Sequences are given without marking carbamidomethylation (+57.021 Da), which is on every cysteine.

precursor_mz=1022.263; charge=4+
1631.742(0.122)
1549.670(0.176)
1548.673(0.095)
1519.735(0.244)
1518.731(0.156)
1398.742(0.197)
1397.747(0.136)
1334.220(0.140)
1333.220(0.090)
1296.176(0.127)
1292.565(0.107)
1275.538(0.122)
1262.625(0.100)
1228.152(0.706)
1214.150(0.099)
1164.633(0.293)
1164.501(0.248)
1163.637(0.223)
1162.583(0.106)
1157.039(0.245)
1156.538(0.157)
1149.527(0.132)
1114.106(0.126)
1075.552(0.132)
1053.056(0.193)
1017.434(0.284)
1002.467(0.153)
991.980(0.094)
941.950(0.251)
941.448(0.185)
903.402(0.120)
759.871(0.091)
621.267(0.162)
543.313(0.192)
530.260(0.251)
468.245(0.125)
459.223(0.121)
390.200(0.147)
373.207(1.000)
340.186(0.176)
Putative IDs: {"ALDRCTEGVFLLTTSPRPVLVEPLEQFDDEDGLPEK": "high, 90%"}
Molecular formula: C180H285N45O61S; Calculated mass: 4085.0303 Da; Backbone bonds with an ion: 13 of 35; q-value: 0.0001; Protein match: Splicing factor proline/glutamine-rich (sfpq, A0A671YVS8); Residues: 413-448; Observed mass: 4085.023 Da
Assignments:
m/z 373.207: y3
m/z 1228.152: b22++
m/z 1017.434: y9
m/z 1164.501: y10
m/z 1163.637: b21++
m/z 543.313: y5
m/z 340.186: int(EPL)
m/z 1002.467: b9
m/z 1397.747: b25++
m/z 1149.527: b10
m/z 1114.106: b20++
m/z 468.245: int(PLEQ)
m/z 1275.538: y11-NH3
m/z 1631.742: y14
m/z 903.402: b8
m/z 1292.565: y11
m/z 1262.625: b11
m/z 1333.220: b24++

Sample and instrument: Source species: Sparus aurata. The sample: material: skin mucus; treatment: hypoxia. Proteins were subjected to digestion with trypsin. For these measurements the instrument was Q Exactive.